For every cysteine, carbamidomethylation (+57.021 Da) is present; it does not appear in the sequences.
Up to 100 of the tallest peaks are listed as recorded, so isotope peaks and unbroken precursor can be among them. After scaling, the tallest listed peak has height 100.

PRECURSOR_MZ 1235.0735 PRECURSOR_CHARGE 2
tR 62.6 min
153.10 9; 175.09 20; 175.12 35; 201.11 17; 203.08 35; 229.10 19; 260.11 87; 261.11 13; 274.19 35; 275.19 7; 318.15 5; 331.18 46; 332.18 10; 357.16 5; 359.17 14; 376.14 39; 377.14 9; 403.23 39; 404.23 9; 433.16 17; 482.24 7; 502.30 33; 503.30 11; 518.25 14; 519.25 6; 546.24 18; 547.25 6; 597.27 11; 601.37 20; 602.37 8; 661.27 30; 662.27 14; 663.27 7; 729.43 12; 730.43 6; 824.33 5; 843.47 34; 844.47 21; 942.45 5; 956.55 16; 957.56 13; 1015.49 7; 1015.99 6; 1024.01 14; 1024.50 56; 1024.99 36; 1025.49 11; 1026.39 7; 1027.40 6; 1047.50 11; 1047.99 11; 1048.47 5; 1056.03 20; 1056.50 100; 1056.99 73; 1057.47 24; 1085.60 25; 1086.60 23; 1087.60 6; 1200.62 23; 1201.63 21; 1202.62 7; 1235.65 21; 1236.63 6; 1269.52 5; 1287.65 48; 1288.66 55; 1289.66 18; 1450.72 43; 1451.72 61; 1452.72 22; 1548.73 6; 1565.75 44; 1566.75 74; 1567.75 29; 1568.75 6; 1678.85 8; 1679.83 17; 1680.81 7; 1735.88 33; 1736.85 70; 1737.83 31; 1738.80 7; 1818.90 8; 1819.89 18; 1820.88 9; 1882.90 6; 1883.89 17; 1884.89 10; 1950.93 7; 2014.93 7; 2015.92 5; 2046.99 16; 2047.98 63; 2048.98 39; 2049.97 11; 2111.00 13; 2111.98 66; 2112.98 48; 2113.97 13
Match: AMGVPMM(+15.99)GLDYSDEINQVVEVR
Probability: 0.98
PTMs: oxidation on M7
Theoretical neutral mass: 2468.1386 Da
Share of listed intensity explained: 53%
Cleavages seen: 17 of 21
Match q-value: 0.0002
From protein: Pregnancy zone protein (Pzp, Q61838)
Position in protein: 719-740
Precursor neutral mass: 2468.132 Da
Stretches of unproven order: A1-M2, P5-M6, M7-L9
Annotated peaks: 175.09 (a2), 175.12 (y1), 203.08 (b2), 260.11 (b3), 261.11 (b3 iso1), 274.19 (y2), 275.19 (y2 iso1), 318.15 (M(+15.99)GL internal), 331.18 (a4), 332.18 (a4 iso1), 359.17 (b4), 376.14 (PMM(+15.99) internal), 377.14 (PMM(+15.99) internal iso1), 403.23 (y3), 404.23 (y3 iso1), 502.30 (y4), 503.30 (y4 iso1), 546.24 (PMM(+15.99)GL internal), 547.25 (PMM(+15.99)GL internal iso1), 601.37 (y5), 602.37 (y5 iso1), 661.27 (PMM(+15.99)GLD internal), 662.27 (PMM(+15.99)GLD internal iso1), 663.27 (PMM(+15.99)GLD internal iso2), 729.43 (y6), 730.43 (y6 iso1), 843.47 (y7), 844.47 (y7 iso1), 956.55 (y8), 957.56 (y8 iso1), 1085.60 (y9), 1086.60 (y9 iso1), 1087.60 (y9 iso2), 1200.62 (y10), 1201.63 (y10 iso1), 1202.62 (y10 iso2), 1269.52 (b12), 1287.65 (y11), 1288.66 (y11 iso1), 1289.66 (y11 iso2), 1450.72 (y12), 1451.72 (y12 iso1), 1452.72 (y12 iso2), 1565.75 (y13), 1566.75 (y13 iso1), 1567.75 (y13 iso2), 1568.75 (y13 iso3), 1882.90 (y16), 2046.99 (y18-CH4SO)

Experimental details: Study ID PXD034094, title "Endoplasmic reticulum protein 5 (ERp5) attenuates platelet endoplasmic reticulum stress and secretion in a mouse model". The sample was sourced from Mus musculus. Recorded for this sample: genotype: wild type; material: platelet releasate; treatment: thrombin 0.5 U/ml; time: 5 min; sex: male. Proteins were proteolysed with trypsin. Spectra from Q Exactive HF, fragmentation method HCD.